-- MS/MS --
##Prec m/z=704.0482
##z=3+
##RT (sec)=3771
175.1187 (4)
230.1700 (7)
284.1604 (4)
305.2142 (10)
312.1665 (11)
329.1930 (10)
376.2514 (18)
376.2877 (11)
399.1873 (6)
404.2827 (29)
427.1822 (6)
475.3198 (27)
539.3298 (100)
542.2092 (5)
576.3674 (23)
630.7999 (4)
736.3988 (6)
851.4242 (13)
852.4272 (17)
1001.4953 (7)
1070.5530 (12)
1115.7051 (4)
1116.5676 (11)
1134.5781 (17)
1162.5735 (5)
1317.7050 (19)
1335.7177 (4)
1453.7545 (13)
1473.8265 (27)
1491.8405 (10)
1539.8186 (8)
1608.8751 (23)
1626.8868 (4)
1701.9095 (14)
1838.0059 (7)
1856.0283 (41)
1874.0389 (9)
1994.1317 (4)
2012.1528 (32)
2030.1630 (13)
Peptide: [TMTpro]-VPS[Phospho]K[TMTpro]NQNDPLPGR (90%)
Modifications: a TMTpro tag on the N-terminus, phosphorylation on S3 and a TMTpro tag on K4; Monoisotopic mass: 2109.1229 Da; Intensity explained: 39%; Bonds covered: 4 of 12; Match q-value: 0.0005; Species: Mus musculus
Ion assignments: y1 = 175.1187; whole tag = 305.2142; y3-NH3 = 312.1665; y3 = 329.1930; a1 = 376.2877; b1 = 404.2827; y5 = 539.3298; b8-H3PO4 = 1473.8265; y12-H3PO4 = 1608.8751; b12-H3PO4 = 1838.0059

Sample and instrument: This sample is of Mus musculus origin. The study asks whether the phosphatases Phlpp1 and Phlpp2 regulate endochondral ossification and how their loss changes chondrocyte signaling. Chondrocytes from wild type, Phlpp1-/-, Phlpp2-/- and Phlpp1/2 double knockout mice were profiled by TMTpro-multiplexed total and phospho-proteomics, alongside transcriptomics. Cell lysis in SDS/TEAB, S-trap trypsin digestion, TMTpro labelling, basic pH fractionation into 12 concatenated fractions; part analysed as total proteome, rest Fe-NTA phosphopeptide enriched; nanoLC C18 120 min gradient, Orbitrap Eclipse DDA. Experimental condition: material: chondrocytes; extract: phosphopeptide enriched (Fe-NTA); fraction: 02. Digest: trypsin.